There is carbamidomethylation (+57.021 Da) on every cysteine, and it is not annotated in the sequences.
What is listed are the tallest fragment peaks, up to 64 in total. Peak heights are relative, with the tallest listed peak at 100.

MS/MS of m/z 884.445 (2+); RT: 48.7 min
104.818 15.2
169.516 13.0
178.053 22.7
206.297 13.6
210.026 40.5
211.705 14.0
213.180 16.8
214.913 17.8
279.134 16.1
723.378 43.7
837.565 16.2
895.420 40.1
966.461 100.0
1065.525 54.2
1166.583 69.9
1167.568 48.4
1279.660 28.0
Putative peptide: SSGSGLLTVAGDGSYQLR
Reliability: 0.90
Calculated monoisotopic mass: 1766.8799 Da; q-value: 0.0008; Observed mass: 1766.875 Da; Peptide ends: one end was not made by the enzyme
Assigned peaks: 723.378 -> y6, 895.420 -> y8, 966.461 -> y9, 1065.525 -> y10, 1166.583 -> y11, 1279.660 -> y12

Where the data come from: Digested with trypsin. Instrument used: Q Exactive. Fragmentation used: HCD.